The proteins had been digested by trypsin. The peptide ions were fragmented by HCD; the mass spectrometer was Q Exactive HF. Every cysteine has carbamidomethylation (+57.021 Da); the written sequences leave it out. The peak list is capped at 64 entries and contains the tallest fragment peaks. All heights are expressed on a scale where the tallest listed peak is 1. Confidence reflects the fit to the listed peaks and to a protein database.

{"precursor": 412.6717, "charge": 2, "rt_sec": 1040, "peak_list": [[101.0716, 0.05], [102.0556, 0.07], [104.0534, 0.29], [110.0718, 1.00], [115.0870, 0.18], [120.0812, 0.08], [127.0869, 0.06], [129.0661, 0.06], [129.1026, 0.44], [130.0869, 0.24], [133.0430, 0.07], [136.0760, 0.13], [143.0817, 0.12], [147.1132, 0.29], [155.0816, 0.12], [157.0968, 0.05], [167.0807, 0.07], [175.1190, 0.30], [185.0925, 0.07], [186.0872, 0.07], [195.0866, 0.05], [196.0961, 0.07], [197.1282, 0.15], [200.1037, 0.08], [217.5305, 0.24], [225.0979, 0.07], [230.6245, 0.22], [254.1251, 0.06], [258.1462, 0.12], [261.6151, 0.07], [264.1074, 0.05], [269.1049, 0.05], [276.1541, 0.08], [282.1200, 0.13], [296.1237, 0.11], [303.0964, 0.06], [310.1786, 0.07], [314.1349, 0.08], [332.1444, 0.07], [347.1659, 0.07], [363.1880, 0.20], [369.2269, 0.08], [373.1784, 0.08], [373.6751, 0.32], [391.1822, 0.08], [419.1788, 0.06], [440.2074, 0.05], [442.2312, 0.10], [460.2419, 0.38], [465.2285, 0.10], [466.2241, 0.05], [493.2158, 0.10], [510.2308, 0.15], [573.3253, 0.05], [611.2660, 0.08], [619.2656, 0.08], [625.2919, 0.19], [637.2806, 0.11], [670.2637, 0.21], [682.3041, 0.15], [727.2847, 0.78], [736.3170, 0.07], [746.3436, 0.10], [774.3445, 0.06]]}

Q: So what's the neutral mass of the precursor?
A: Applying (m/z − 1.00728) × 2 yields 823.329 Da.

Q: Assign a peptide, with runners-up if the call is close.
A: PGCYGDR (0.99)

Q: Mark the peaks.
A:
127.0869	a2
133.0430	Imm-C(cam)
136.0760	Imm-Y
155.0816	b2
175.1190	y1
347.1659	y3
510.2308	y4
670.2637	y5
727.2847	y6

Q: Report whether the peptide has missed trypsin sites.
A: No site was missed.

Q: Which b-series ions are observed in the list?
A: b2.

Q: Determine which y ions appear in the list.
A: y1, y3, y4, y5 and y6.

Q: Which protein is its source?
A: Neurocan core protein (NCAN, O14594), residues 225 to 231.